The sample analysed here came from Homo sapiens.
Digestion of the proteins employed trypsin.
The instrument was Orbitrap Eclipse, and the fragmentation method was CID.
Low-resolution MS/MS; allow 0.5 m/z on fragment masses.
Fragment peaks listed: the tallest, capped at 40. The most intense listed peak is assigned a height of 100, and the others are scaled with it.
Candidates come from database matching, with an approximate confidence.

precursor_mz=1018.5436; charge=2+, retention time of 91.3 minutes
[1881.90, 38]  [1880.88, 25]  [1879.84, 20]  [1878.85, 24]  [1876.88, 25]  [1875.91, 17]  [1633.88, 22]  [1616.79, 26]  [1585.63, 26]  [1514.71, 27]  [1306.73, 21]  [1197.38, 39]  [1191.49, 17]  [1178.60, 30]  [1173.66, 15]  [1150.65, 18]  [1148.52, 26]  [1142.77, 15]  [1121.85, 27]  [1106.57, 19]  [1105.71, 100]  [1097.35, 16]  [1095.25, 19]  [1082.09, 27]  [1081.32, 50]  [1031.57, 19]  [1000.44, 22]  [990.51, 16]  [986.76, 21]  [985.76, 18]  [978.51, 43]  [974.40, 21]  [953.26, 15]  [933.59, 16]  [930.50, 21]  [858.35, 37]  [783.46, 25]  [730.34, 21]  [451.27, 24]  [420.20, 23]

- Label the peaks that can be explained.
  451.27 = y1 +K[TMTpro], 783.46 = y4 +NFA, 930.50 = y5 +F, 1031.57 = y6 +T, 1178.60 = y7 +F, 1306.73 = y8 +Q, 1616.79 = y10 +FY, 420.20 = b1 +[TMTpro]-D, 730.34 = b3 +FY, 858.35 = b4 +Q, 1514.71 = b9, 1585.63 = b10 +A

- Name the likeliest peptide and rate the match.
  [TMTpro]-DFYQFTFNFAK[TMTpro], 99%

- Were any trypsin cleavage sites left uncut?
  No, none.

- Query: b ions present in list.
  b1, b3, b4, b9 and b10.

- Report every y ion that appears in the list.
  y1, y4, y5, y6, y7, y8 and y10.